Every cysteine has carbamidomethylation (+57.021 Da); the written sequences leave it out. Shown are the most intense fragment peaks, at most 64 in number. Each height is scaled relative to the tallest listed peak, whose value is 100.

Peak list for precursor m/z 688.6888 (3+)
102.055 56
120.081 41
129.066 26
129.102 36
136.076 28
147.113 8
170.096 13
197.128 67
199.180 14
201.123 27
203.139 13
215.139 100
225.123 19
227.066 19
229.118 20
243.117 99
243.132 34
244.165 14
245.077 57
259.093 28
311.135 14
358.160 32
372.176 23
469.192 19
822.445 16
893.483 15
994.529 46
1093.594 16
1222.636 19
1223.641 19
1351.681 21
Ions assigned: 147.113 (y1 +K), 822.445 (y6), 893.483 (y7 +A), 994.529 (y8 +T), 1093.594 (y9 +V), 1222.636 (y10 +E), 1351.681 (y11 +E), 243.132 (b2 +EI), 372.176 (b3 +E), 129.102 (y1-H2O), 225.123 (b2-H2O), 469.192 (b4-H2O), 102.055 (a1), 215.139 (a2), 201.123 (VT internal), 227.066 (ED-H2O internal), 229.118 (DI internal), 245.077 (ED internal), 259.093 (EE internal), 358.160 (IED internal), 136.076 (imm. Y), 1223.641 (y10 13C)
Peptide: EIEDIIEEVTANYIREK
How sure: 0.99
Next best: none in contention
Modified residues: none
Formula: C90H146N22O33
Matched intensity: 69%
Cleavages seen: 9 of 16
Protein: IQ motif containing GTPase activating protein 2 (IQGAP2, F6V6L8)
Species: Equus caballus

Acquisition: Derived from Equus caballus. The protease here was trypsin. Instrument | Q Exactive.